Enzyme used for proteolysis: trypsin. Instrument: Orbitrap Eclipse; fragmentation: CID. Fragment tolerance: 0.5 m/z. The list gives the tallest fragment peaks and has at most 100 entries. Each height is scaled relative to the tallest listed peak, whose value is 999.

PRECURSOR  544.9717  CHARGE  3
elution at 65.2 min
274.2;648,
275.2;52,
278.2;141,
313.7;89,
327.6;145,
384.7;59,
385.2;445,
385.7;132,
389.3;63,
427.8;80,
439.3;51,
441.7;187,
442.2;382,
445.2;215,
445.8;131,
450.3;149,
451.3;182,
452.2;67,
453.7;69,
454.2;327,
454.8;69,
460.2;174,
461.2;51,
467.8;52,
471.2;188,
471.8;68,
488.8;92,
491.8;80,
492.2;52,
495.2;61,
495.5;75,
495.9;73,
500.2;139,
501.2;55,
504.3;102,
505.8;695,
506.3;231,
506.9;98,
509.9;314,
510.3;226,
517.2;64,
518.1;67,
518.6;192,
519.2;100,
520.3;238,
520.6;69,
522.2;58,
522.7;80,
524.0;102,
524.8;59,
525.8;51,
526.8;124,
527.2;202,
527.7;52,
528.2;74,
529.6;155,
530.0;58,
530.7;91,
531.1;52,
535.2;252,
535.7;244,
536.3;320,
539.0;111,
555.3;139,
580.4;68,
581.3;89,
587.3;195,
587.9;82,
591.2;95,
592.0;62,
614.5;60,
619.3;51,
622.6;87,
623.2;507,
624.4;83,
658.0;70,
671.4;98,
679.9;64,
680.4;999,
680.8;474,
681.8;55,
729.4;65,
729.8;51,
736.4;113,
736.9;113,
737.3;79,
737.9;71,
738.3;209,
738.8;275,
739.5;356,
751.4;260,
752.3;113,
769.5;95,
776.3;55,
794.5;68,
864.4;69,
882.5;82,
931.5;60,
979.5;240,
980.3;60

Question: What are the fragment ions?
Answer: y2+ at 274.2, y3+ at 389.3, y4+ at 460.2, y5+ at 623.2, y6+ at 751.4, y7+ at 864.4, y8+ at 979.5, b1+ at 442.2, b2+ at 555.3, b2++ at 278.2, b4+ at 769.5, b4++ at 385.2, b5+ at 882.5, b5++ at 441.7, b6++ at 505.8, b9++ at 680.4, b7++ or y10-H2O++ at 587.3, y4+ M+1 at 461.2, y5+ M+1 at 624.4, y6+ M+1 at 752.3, y8+ M+1 at 980.3

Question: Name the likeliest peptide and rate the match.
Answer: [TMTpro]-HLVDLQYADVR - 0.99

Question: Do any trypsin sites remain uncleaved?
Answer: None.